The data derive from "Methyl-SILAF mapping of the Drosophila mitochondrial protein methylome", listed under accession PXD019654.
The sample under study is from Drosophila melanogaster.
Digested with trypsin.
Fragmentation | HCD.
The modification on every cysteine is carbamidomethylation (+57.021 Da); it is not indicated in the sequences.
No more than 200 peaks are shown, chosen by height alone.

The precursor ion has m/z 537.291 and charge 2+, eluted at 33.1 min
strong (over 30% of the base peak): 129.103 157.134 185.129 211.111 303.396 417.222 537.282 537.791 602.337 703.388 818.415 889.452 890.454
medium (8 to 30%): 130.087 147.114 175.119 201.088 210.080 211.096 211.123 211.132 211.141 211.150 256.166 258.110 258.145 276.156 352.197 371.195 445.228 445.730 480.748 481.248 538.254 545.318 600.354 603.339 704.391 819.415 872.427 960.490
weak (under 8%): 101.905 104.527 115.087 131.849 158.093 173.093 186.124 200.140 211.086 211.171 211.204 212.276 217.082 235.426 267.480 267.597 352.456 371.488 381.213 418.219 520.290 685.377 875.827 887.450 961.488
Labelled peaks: 175.12 -> y_1 +R; 417.22 -> y_4 +GGQ; 545.32 -> y_5 +K; 602.34 -> y_6 +G; 703.39 -> y_7 +T; 352.20 -> y_7++; 818.42 -> y_8 +D; 889.45 -> y_9 +A; 445.23 -> y_9++; 960.49 -> y_10 +A; 480.75 -> y_10++; 185.13 -> b_2 +LA; 256.17 -> b_3 +A; 371.20 -> b_4 +D; 158.09 -> y_1-NH3; 685.38 -> y_7-H2O; 872.43 -> y_9-NH3; 157.13 -> a_2; 186.12 -> internal-GK; 217.08 -> internal-DT; 258.11 -> internal-AAD; 445.73 -> y_9++ M+1; 481.25 -> y_10++ M+1; 603.34 -> y_6 M+1; 704.39 -> y_7 M+1; 819.42 -> y_8 M+1; 890.45 -> y_9 M+1; 961.49 -> y_10 M+1
Best match: LAADTGKGGQR
Certainty: secure
Bonds covered: 8 of 10
Protein match: ADP,ATP carrier protein (sesB, Q26365)
Position in protein: 156-166
Species: Drosophila melanogaster